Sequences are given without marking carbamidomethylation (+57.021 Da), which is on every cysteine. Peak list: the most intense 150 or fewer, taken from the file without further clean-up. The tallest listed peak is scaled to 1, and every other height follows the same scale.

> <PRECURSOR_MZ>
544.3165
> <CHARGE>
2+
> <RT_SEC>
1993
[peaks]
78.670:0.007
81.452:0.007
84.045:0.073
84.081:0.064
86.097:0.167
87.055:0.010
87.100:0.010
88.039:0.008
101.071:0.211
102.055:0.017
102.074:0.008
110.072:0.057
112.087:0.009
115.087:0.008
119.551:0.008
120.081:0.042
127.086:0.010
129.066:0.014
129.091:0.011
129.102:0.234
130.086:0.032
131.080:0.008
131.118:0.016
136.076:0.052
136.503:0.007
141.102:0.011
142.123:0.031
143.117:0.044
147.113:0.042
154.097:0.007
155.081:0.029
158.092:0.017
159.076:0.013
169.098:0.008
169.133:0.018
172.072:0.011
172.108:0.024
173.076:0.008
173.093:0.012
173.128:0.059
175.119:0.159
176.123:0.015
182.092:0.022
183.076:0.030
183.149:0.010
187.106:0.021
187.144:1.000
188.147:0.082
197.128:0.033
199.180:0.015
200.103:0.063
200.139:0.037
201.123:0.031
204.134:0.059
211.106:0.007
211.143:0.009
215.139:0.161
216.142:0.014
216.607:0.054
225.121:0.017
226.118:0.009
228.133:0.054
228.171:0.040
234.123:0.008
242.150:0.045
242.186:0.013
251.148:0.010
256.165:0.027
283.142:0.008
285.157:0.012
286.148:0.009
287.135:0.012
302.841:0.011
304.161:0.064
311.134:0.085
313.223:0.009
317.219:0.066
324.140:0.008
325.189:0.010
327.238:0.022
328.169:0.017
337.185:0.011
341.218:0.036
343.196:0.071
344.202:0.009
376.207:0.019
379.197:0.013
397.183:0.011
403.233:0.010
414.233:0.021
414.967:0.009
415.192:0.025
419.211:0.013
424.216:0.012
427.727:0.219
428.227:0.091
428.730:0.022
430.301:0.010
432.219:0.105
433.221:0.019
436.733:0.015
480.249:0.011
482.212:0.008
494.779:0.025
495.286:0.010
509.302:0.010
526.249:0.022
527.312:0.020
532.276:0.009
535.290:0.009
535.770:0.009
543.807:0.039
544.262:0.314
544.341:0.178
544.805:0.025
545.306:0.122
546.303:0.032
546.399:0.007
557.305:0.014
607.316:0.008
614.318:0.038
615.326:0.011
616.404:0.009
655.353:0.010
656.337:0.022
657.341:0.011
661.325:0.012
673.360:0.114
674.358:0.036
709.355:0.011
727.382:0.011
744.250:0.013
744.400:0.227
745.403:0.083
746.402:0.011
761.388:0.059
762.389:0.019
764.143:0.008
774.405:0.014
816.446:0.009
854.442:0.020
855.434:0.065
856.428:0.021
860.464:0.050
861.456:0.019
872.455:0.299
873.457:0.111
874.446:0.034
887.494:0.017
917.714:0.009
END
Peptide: VKVFGPGVER (confidence 0.90)
Modified residues: none
Formula: C50H82N14O13
Calculated monoisotopic mass: 1086.6186 Da
Precursor mass error: -0.1 ppm
Share of listed intensity explained: 11%
Cleavages seen: 8 of 9
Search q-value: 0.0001
Protein match: Filamin-B (Flnb, Q80X90)
Order not fixed by the main ion series: P6-G7
Matched peaks:
* 84.05 = immonium E-H2O
* 84.08 = immonium K-NH3
* 102.06 = immonium E
* 112.09 = immonium R-NH3
* 120.08 = immonium F
* 158.09 = y1-NH3
* 175.12 = y1
* 176.12 = y1 isotope
* 211.14 = b2-NH3
* 228.17 = b2
* 286.15 = y2-H2O
* 287.14 = y2-NH3
* 304.16 = y2
* 327.24 = b3
* 403.23 = y3
* 494.78 = y9++
* 557.31 = y5
* 614.32 = y6
* 615.33 = y6 isotope
* 761.39 = y7
* 762.39 = y7 isotope
* 860.46 = y8
Likely co-fragmented peptide: TIQAQLQER, charge 2, m/z 543.80; its peaks: b2 215.14, b3 343.20, b4 414.23, y3 432.22, y4 545.31, y5 673.36, y6 744.40, y7 872.46

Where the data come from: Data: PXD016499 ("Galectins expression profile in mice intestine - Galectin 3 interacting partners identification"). Taxon: Mus musculus. Conditions of this sample: strain: C57BL/6; material: jejunum enterocytes. Peptides were generated by digestion with trypsin. Ions fragmented via HCD.